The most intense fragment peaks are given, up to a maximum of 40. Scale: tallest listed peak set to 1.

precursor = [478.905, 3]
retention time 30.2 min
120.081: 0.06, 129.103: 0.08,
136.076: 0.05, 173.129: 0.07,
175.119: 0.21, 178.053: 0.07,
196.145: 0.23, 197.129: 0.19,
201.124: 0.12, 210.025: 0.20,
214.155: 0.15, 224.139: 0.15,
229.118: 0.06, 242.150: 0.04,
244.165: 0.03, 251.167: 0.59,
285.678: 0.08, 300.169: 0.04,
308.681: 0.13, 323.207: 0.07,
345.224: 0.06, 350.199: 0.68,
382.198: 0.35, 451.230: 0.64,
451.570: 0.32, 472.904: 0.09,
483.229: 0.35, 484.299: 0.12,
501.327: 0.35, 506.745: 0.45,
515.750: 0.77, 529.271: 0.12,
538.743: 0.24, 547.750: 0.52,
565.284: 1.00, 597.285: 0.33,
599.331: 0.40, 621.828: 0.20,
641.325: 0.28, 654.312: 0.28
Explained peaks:
- 175.12: y1 +R
- 501.33: y4 +GLR
- 251.17: y4(2+)
- 308.68: y5(2+) +N(deam)
- 382.20: y6(2+) +M(ox)
- 483.23: y8(2+) +SD
- 547.75: y9(2+) +E
- 597.29: y10(2+) +V
- 242.15: b2 +QL
- 484.30: y4-NH3
- 599.33: y5-NH3
- 300.17: y5-NH3(2+)
- 350.20: y6-CH4SO(2+)
- 451.23: y8-CH4SO(2+)
- 515.75: y9-CH4SO(2+)
- 538.74: y9-H2O(2+)
- 565.28: y10-CH4SO(2+)
- 224.14: b2-H2O
- 323.21: b3-H2O
- 654.31: b6-H2O
- 214.16: a2
- 472.90: precursor-H2O(3+)
- 201.12: internal VE-CO
- 229.12: internal VE
Proposed sequence: QLVESDM(ox)N(deam)GLRR
P(correct): 99%
Calculated mass: 1433.6933 Da; Backbone bonds with an ion: 7 of 11; Stretches of unproven order: Q1-L2, S5-D6, G9-R11

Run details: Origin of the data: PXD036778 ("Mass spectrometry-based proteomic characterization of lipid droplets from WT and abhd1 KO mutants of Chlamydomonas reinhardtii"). Origin (species): Chlamydomonas reinhardtii. Experimental condition: material: isolated lipid droplets; treatment: nitrogen starvation; genotype: abhd1-1 knockout. Proteolytic enzyme: trypsin. MS/MS acquired on Q Exactive HF.